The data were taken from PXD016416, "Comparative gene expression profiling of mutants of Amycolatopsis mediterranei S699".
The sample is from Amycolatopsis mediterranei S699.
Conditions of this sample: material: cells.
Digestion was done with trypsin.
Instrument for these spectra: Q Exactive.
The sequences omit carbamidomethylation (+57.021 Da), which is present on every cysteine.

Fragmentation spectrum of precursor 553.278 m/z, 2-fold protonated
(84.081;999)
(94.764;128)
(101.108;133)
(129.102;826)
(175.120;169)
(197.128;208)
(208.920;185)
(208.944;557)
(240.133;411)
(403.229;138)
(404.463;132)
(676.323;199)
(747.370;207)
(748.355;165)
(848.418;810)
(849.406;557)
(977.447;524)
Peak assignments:
84.081,imm. K-NH3
101.108,a1+
175.120,y1+
240.133,b2-H2O+
403.229,y3+
676.323,y6+
747.370,y7+
848.418,y8+
977.447,y9+
Ranked matches:
1. KETAASDIDR - almost certain
Molecular formula: C44H76N14O19 | Cleavages seen: 6 of 9 | Species: Amycolatopsis mediterranei | Neutral mass: 1104.541 Da | Residues whose order the peaks leave open: A5-D7, I8-D9